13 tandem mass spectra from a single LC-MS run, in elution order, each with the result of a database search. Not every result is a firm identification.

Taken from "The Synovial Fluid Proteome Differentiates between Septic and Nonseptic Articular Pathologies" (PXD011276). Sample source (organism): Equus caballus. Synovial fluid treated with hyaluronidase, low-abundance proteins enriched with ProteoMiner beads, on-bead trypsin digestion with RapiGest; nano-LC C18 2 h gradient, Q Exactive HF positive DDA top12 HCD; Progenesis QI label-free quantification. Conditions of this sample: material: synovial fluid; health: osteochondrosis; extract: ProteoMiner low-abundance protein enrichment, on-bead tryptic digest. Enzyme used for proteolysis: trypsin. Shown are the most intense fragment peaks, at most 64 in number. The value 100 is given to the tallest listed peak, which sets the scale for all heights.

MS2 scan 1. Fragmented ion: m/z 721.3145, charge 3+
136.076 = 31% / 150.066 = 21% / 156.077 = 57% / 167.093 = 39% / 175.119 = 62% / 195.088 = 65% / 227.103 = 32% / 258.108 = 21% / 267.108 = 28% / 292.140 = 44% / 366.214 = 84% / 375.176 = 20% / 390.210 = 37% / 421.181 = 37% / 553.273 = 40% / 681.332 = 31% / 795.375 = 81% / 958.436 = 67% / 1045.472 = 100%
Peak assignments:
* 136.076 = imm Y
* 167.093 = internal-GH-CO
* 175.119 = y1
* 195.088 = internal-GH
* 227.103 = internal-EP
* 258.108 = b3
* 267.108 = internal-HE
* 292.140 = internal-PGH
* 390.210 = y3
* 421.181 = internal-EPGH
* 553.273 = y4
* 681.332 = y5
* 795.375 = y6
* 958.436 = y7
* 1045.472 = y8
Candidate peptides:
#1 GAEPGHEGSTGHSYNQYSQR (0.90)
Bonds covered: 8 of 19 | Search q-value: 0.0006

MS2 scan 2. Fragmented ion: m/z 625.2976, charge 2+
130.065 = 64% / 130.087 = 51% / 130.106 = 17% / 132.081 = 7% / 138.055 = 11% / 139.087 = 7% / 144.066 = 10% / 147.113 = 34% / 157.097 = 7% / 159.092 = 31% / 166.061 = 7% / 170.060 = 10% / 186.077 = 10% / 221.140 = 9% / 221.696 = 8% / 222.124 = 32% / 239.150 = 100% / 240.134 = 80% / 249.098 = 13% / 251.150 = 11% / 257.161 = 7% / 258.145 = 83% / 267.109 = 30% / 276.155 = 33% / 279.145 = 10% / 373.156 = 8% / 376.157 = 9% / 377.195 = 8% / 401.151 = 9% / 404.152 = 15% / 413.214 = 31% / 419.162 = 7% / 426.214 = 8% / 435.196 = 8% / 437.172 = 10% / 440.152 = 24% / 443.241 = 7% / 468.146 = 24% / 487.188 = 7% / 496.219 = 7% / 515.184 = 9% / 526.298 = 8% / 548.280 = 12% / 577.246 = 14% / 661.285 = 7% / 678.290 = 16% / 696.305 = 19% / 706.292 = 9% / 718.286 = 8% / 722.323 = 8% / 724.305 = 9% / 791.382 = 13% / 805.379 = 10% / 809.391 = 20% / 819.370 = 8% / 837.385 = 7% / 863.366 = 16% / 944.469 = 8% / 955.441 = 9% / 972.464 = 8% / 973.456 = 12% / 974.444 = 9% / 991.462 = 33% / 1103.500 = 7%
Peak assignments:
* 130.087 = y1-NH3
* 147.113 = y1
* 159.092 = imm W
* 239.150 = b2-H2O
* 240.134 = b2-NH3
* 249.098 = internal-HE-H2O
* 251.150 = internal-LH
* 257.161 = b2
* 258.145 = y2-H2O
* 267.109 = internal-HE
* 276.155 = y2
* 404.152 = internal-E[+23.9581]LH
* 413.214 = y3
* 426.214 = b3-NH3
* 443.241 = b3
* 468.146 = internal-WQE[+23.9581]
* 526.298 = y4
* 661.285 = y5-H2O
* 696.305 = a5
* 706.292 = b5-H2O
* 724.305 = b5
* 809.391 = a6
* 819.370 = b6-H2O
* 837.385 = b6
* 974.444 = b7
* 1103.500 = b8
Candidate peptides:
#1 QKWQELHEK + an aluminium ion in place of three protons (+23.958 Da) (site open) (0.90)
Protein's organism: Equus caballus

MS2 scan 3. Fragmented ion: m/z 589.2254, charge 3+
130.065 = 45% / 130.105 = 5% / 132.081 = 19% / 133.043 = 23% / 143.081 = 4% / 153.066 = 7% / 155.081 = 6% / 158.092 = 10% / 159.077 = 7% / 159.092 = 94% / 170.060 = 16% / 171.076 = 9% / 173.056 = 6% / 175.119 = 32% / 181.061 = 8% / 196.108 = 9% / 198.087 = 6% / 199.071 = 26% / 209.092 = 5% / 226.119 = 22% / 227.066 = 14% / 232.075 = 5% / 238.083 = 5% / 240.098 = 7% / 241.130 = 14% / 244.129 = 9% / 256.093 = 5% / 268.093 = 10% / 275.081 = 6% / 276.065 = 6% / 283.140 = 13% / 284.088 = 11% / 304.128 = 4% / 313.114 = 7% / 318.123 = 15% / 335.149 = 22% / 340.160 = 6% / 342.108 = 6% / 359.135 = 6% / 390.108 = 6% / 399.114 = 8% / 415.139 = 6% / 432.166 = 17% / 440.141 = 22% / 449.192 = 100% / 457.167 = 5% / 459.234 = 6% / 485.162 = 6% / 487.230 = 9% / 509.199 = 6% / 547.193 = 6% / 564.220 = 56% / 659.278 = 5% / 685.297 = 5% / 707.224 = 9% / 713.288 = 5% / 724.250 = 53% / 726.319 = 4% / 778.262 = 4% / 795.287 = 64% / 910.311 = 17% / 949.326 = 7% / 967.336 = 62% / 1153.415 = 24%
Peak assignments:
* 133.043 = imm C(cam)
* 158.092 = y1-NH3
* 159.092 = imm W
* 173.056 = internal-DG
* 175.119 = y1
* 198.087 = b2-H2O
* 199.071 = b2-NH3
* 226.119 = internal-D[-18.0106]K
* 232.075 = internal-AC[+57.0215]
* 275.081 = internal-NC[+57.0215]
* 276.065 = internal-C[+57.0215]D
* 283.140 = internal-GD[-18.0106]K
* 313.114 = b3-H2O
* 318.123 = y2-NH3
* 335.149 = y2
* 359.135 = internal-WGD
* 390.108 = internal-C[+57.0215]DN
* 432.166 = y3-NH3
* 449.192 = y3
* 457.167 = a5
* 485.162 = b5
* 487.230 = internal-KWGD
* 547.193 = y4-NH3
* 564.220 = y4
* 707.224 = y5-NH3
* 724.250 = y5
* 778.262 = y6-NH3
* 795.287 = y6
* 910.311 = y7
* 949.326 = y8-H2O
* 967.336 = y8
* 1153.415 = y9
Candidate peptides:
#1 NTDGD[-18.0106]KWGDAC[+57.0215]DNC[+57.0215]R (0.30)
#2 NT[-18.0106]DGDKWGDAC[+57.0215]DNC[+57.0215]R (0.25)
#3 NTD[-18.0106]GDKWGDAC[+57.0215]DNC[+57.0215]R (0.25)
The site of the modification is ambiguous.
Protein's organism: Equus caballus

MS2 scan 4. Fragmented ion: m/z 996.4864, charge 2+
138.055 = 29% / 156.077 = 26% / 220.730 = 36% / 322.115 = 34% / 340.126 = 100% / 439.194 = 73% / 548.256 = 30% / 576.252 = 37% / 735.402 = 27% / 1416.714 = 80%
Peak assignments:
* 322.115 = b3-H2O
* 340.126 = b3
* 439.194 = b4
* 548.256 = a5
* 576.252 = b5
* 735.402 = y6
* 1416.714 = y12
Candidate peptides:
#1 SDHVHPVC[+57.0215]LPDKETTTR (0.90)
Bonds covered: 4 of 16 | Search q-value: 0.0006 | Protein's organism: Equus caballus

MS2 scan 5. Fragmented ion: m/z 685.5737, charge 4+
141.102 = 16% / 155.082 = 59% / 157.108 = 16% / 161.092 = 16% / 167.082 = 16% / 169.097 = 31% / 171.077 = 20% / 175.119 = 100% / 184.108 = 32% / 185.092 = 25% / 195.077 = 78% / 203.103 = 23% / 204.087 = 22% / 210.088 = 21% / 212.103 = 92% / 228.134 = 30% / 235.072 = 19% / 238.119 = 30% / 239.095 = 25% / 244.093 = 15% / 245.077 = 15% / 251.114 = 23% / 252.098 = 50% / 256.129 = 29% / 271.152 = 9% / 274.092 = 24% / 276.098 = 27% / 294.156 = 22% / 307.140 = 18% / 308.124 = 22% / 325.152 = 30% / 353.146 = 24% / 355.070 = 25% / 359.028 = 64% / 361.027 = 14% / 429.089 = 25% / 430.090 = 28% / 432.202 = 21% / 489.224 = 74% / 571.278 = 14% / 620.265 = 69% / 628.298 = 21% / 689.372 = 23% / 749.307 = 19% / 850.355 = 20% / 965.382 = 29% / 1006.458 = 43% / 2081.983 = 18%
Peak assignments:
* 157.108 = y1-H2O
* 175.119 = y1
* 212.103 = internal-PGG
* 238.119 = internal-PGT-H2O
* 256.129 = internal-PGT
* 271.152 = b2
* 432.202 = y3
* 489.224 = y4
* 620.265 = y5
* 749.307 = y6
* 850.355 = y7
* 965.382 = y8
Candidate peptides:
#1 RNPGTSTTPGRPNPGGVQDTEMGPC[+57.0215]R (0.90)
Bonds covered: 8 of 25 | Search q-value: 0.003

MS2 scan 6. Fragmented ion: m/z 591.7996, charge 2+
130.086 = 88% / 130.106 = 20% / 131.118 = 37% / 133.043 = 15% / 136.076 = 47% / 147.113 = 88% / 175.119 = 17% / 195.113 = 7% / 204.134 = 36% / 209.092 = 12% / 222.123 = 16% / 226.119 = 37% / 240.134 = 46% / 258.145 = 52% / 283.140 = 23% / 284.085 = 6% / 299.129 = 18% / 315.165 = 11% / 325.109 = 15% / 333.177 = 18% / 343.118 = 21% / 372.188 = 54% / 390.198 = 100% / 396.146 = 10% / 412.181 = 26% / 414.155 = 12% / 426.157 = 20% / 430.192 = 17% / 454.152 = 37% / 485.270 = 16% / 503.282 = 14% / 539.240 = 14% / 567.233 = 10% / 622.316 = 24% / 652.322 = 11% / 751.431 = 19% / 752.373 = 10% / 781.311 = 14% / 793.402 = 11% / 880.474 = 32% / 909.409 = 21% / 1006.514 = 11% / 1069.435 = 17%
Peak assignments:
* 130.086 = y1-NH3
* 147.113 = y1
* 258.145 = y2-H2O
* 315.165 = y3-H2O
* 325.109 = b3
* 333.177 = y3
* 372.188 = y4-H2O
* 390.198 = y4
* 426.157 = a4
* 454.152 = b4
* 485.270 = y5-H2O
* 503.282 = y5
* 539.240 = a5
* 567.233 = b5
* 793.402 = b7
Candidate peptides:
#1 GDKELLIGGEK with an aluminium ion in place of three protons (+23.958 Da); the site is not settled (0.90)

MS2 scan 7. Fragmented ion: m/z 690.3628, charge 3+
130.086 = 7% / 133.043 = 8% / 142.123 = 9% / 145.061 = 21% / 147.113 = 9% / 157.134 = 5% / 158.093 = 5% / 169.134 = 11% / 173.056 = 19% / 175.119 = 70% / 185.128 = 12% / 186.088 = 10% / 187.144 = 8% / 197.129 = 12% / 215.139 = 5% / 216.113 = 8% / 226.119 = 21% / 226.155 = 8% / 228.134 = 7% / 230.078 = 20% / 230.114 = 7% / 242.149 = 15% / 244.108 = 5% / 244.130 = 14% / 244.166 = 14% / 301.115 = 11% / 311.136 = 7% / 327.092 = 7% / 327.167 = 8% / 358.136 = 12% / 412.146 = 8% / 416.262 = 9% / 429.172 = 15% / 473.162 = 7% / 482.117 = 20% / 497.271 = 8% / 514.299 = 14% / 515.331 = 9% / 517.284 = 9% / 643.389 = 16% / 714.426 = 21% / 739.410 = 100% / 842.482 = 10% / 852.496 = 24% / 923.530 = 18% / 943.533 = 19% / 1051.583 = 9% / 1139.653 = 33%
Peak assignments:
* 145.061 = a2
* 158.093 = y1-NH3
* 173.056 = b2
* 175.119 = y1
* 230.078 = internal-GN[+0.9840]G
* 301.115 = internal-N[+0.9840]GQ
* 327.092 = b4-H2O
* 358.136 = internal-GN[+0.9840]GQ
* 416.262 = y3
* 473.162 = b5
* 497.271 = internal-PVTQA
* 515.331 = y4
* 643.389 = y5
* 714.426 = y6
* 842.482 = y7
* 943.533 = y8
* 1139.653 = y10
Candidate peptides:
#1 DGN[+0.9840]GQITDKPVTQAQVQIR (0.80)

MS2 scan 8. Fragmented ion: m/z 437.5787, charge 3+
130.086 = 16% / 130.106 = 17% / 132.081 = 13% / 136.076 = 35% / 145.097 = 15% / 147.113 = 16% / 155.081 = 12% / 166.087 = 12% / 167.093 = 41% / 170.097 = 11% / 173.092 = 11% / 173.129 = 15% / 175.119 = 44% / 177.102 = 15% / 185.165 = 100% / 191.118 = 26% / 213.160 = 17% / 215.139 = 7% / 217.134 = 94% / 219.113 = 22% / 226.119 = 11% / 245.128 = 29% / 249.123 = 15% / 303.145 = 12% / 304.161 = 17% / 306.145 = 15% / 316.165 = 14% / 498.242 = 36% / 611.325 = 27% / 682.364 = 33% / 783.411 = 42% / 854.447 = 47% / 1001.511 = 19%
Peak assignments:
* 145.097 = internal-AT-CO
* 155.081 = internal-AT-H2O
* 173.092 = internal-AT
* 175.119 = y1
* 185.165 = a2
* 191.118 = internal-FA-CO
* 213.160 = b2
* 217.134 = internal-PF-CO
* 219.113 = internal-FA
* 245.128 = internal-PF
* 304.161 = y2
* 316.165 = internal-PFA
* 498.242 = y3
* 611.325 = y4
* 682.364 = y5
* 783.411 = y6
* 854.447 = y7
* 1001.511 = y8
Candidate peptides:
#1 LVPFATALH[+57.0215]ER (0.75)

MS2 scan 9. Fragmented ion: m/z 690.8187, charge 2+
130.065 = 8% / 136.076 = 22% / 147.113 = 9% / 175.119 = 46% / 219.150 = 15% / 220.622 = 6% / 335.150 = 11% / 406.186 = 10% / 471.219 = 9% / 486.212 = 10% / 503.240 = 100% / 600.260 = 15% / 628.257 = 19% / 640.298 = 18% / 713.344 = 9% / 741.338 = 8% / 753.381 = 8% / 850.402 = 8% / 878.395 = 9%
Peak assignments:
* 175.119 = y1
* 219.150 = a2
* 335.150 = y2
* 406.186 = y3
* 486.212 = y4-NH3
* 503.240 = y4
* 600.260 = a5
* 628.257 = b5
* 640.298 = y5
* 713.344 = a6
* 741.338 = b6
* 753.381 = y6
* 850.402 = a7
* 878.395 = b7
Candidate peptides:
#1 VFDLELHPAC[+57.0215]R with an aluminium ion in place of three protons (+23.958 Da); the site is not settled (0.90)
Protein's organism: Equus caballus

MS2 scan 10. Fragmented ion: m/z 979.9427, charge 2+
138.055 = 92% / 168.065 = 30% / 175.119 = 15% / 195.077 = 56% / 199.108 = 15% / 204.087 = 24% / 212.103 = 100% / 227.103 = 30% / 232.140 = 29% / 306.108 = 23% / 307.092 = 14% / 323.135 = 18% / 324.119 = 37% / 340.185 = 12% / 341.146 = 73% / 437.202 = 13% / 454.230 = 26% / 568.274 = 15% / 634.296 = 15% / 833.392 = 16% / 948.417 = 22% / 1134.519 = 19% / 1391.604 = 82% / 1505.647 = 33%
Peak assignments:
* 175.119 = y1
* 195.077 = b2-NH3
* 199.108 = internal-PE-CO
* 212.103 = b2
* 227.103 = internal-PE
* 232.140 = y2
* 323.135 = b3-H2O
* 324.119 = b3-NH3
* 340.185 = internal-PEL
* 341.146 = b3
* 437.202 = b4-NH3
* 454.230 = b4
* 568.274 = b5
* 634.296 = y5
* 833.392 = y7
* 948.417 = y8
* 1134.519 = y10
* 1391.604 = y12
* 1505.647 = y13
Candidate peptides:
#1 NPELNPC[+57.0215]SVN[+0.9840]AQC[+57.0215]IEGR (0.98)
Bonds covered: 10 of 16 | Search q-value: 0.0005 | Protein's organism: Equus caballus

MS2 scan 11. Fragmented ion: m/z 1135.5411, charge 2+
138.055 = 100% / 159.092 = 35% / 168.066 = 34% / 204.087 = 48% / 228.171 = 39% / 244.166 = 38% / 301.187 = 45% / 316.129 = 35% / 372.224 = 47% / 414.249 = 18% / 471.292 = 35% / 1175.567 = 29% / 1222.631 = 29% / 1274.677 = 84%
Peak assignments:
* 159.092 = imm W
* 228.171 = b2
* 244.166 = y2
* 301.187 = y3
* 316.129 = internal-WE
* 372.224 = y4
* 414.249 = b3
* 471.292 = y5
* 1175.567 = y12
Candidate peptides:
#1 VKWEYC[+57.0215]DISAC[+57.0215]SALDVAGPK isolated at M+1 (0.90)
Bonds covered: 7 of 19 | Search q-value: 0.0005 | Protein's organism: Equus caballus

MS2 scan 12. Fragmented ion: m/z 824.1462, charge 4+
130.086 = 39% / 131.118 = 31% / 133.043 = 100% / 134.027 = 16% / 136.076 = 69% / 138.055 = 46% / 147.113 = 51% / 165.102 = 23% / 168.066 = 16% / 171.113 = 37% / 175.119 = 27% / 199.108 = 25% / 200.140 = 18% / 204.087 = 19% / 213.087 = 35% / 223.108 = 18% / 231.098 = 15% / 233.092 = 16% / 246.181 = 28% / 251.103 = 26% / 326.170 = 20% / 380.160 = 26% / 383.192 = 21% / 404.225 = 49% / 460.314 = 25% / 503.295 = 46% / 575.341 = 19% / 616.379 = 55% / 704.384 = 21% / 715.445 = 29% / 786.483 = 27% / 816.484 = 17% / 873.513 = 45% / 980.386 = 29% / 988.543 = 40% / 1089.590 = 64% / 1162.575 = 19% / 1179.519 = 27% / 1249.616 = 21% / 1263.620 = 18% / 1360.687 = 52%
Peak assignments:
* 130.086 = y1-NH3
* 133.043 = imm C(cam)
* 147.113 = y1
* 200.140 = b2
* 246.181 = y2
* 326.170 = internal-PDL
* 383.192 = internal-PDLG
* 460.314 = y4
* 575.341 = y5
* 704.384 = y6
* 1162.575 = y10
* 1179.519 = b12
* 1263.620 = y11
* 1360.687 = y12
Candidate peptides:
#1 KAPDAGGC[+57.0215]VHADPDLGVLC[+57.0215]PTGC[+57.0215]QLQ[+0.9840]DTLVK (0.50)
#2 KAPDAGGC[+57.0215]VHADPDLGVLC[+57.0215]PTGC[+57.0215]Q[+0.9840]LQDTLVK (0.40)
The site of the modification is ambiguous.
Protein's organism: Equus caballus

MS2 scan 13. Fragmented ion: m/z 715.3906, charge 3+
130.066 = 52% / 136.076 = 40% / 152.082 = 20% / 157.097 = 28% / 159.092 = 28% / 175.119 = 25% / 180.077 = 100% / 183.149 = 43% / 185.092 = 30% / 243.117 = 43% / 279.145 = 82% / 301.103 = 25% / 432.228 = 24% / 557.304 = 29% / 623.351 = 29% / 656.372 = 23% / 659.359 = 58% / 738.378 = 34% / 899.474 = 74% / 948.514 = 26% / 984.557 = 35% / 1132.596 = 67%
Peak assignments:
* 159.092 = imm W
* 175.119 = y1
* 557.304 = b4
* 623.351 = y5
* 656.372 = b5
* 738.378 = y6
* 899.474 = b7
* 948.514 = y8
* 1132.596 = y10
Candidate peptides:
#1 [+57.0215]-RITEVWGIPSPIDTVFTR (0.35)